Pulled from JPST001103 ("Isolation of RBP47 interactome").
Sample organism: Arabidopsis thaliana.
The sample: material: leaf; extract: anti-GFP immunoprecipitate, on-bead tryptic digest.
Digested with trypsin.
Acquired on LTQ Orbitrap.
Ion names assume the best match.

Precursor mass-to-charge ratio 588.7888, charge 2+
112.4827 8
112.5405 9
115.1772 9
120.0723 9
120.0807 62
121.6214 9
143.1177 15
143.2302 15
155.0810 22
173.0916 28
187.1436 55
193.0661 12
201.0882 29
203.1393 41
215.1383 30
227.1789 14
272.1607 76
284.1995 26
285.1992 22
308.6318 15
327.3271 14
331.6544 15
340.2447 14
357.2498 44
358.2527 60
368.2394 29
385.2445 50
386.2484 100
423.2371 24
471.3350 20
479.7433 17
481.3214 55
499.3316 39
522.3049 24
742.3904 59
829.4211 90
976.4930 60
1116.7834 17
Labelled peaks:
m/z 120.08: imm F
m/z 173.09: a2
m/z 201.09: b2
m/z 423.24: y3
m/z 479.74: y8-H2O 2+
m/z 522.30: y4
m/z 742.39: y6
m/z 829.42: y7
m/z 976.49: y8
Proposed peptides: {"AEFSGYVFTR": "99%"}
Mods: none; Elemental formula: C55H77N13O16; Calculated monoisotopic mass: 1175.5611 Da; Intensity explained: 32%; Order not fixed by the main ion series: A1-E2, G5-Y6, F8-R10